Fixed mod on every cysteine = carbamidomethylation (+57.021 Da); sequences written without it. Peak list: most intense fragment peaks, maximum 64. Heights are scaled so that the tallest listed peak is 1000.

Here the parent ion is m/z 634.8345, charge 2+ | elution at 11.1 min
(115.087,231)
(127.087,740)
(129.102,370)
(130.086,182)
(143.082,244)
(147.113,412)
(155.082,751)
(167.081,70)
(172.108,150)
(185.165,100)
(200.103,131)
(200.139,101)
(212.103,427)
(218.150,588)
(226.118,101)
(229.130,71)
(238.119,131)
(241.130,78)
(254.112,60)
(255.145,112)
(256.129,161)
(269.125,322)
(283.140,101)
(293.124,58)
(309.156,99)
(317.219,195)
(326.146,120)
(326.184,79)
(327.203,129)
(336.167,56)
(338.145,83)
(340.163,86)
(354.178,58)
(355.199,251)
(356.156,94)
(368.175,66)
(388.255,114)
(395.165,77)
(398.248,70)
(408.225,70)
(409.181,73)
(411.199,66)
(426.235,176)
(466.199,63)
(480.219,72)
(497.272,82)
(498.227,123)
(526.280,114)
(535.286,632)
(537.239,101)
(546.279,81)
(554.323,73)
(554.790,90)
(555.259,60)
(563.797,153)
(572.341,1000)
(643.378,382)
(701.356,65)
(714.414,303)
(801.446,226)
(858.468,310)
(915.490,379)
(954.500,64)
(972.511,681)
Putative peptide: AAGPGGGSAAPSAVAK
Est. probability: 0.99
Molecular formula: C53H89N17O19
Calculated mass: 1267.6521 Da
Mass error: +1.9 ppm
Share of listed intensity explained: 84%
Bond coverage: 13 of 15
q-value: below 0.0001
Measured neutral mass: 1267.654 Da
Peak labels:
115.09 a2
127.09 internal GP-28
129.10 y1-18
130.09 y1-17
143.08 b2
147.11 y1
155.08 internal GP
172.11 a3
200.10 b3
200.14 y2-18
212.10 internal GPG
218.15 y2
226.12 internal AGP
238.12 internal APS-18
256.13 internal APS
269.13 internal GPGG
283.14 internal AGPG
317.22 y3
326.18 a5
336.17 b5-18
354.18 b5
355.20 internal PSAV
356.16 internal PGGGS
388.26 y4
411.20 b6
426.24 internal PSAVA
526.28 y13-18(2+)
535.29 y13(2+)
537.24 b8-18
554.79 y14-18(2+)
563.80 y14(2+)
572.34 y6
643.38 y7
714.41 y8
801.45 y9
858.47 y10
915.49 y11
954.50 y12-18
972.51 y12

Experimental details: The sample is from Felis catus. Sample details: material: brain tissue; health: healthy. enzyme=trypsin. Data were collected with HCD fragmentation on Q Exactive HF.